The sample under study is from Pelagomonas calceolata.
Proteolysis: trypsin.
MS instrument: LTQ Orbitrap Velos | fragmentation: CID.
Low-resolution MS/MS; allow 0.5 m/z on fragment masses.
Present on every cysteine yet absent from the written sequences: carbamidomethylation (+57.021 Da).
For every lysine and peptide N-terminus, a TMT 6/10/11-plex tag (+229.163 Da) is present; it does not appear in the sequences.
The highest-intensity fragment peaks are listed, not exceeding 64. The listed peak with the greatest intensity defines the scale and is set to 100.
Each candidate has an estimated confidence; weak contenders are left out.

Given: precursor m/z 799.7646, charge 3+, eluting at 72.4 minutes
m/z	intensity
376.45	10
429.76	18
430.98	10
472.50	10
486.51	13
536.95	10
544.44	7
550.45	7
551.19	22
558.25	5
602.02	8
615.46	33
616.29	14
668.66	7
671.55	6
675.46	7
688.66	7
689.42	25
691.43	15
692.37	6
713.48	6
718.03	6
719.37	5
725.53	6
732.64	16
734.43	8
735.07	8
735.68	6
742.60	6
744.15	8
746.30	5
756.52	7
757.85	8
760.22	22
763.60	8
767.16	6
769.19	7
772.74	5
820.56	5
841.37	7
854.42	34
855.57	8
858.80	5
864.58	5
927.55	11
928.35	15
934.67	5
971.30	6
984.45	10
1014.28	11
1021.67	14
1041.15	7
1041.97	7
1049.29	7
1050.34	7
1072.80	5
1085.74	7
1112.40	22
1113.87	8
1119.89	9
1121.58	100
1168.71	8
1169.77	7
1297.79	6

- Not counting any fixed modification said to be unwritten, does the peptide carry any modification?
  No, there is none to report.

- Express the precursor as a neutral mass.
  2396.272 Da, found by subtracting 1.00728 from the m/z and multiplying the difference by 3.

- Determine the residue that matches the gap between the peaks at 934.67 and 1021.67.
  The distance between the peaks is 87.00, which fits the residue mass of serine (S), 87.03.

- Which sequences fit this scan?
  AAKEIEEFSNEFLNAAR
Match confidence: confident, 99%

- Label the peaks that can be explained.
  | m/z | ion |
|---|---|
| 429.76 | b4^2+ |
| 486.51 | b5^2+ |
| 544.44 | y5 |
| 551.19 | b6^2+ |
| 615.46 | b7^2+ |
| 691.43 | y6 |
| 692.37 | y6 isotope |
| 732.64 | b9^2+ |
| 820.56 | y7 |
| 854.42 | b11^2+ |
| 927.55 | b12^2+ |
| 934.67 | y8 |
| 984.45 | b13^2+ |
| 1021.67 | y9 |
| 1041.15 | b14^2+ |
| 1049.29 | y16^2+ |
| 1112.40 | b16^2+ |
| 1168.71 | y10 |
| 1169.77 | y10 isotope |
| 1297.79 | y11 |